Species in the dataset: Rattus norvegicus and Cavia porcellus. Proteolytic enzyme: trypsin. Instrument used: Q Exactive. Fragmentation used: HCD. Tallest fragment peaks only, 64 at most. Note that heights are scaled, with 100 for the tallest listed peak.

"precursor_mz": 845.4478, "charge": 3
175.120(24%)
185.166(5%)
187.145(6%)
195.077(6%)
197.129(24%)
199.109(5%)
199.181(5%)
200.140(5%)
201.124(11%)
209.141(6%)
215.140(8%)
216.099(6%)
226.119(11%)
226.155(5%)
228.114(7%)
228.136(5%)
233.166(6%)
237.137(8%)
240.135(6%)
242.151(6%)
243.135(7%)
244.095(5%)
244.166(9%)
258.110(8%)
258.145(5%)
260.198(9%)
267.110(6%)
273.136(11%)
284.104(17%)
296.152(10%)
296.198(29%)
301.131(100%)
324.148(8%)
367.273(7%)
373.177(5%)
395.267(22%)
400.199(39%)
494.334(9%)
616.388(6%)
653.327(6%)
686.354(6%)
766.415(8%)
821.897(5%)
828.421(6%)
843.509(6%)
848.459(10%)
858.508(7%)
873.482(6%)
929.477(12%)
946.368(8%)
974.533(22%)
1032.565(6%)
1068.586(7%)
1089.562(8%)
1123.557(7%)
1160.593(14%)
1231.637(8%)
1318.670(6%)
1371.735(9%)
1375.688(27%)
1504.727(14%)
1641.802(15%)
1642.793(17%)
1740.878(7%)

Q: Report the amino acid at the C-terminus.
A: Arginine [R].

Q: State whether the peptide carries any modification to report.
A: No modification to report.

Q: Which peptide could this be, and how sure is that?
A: YHVPVVVVHEGSAADTQEQSILR
How sure: 99%

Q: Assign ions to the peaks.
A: 175.120 y(1), 197.129 int VP, 201.124 int SI, 209.141 int HV-28, 216.099 int QS, 237.137 int HV, 258.110 int QE, 267.110 int HE, 273.136 a(2), 296.198 int VPV, 301.131 b(2), 395.267 int VPVV, 400.199 b(3), 494.334 int PVVVV, 616.388 y(5), 873.482 y(7), 974.533 y(8), 1089.562 y(9), 1160.593 y(10), 1231.637 y(11), 1318.670 y(12), 1375.688 y(13), 1504.727 y(14), 1641.802 y(15), 1642.793 y(15) M+1, 1740.878 y(16)

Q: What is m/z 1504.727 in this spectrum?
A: The m/z 1504.727 peak is y(14), meaning the last 14 residues (EGSAADTQEQSILR), charge 1+.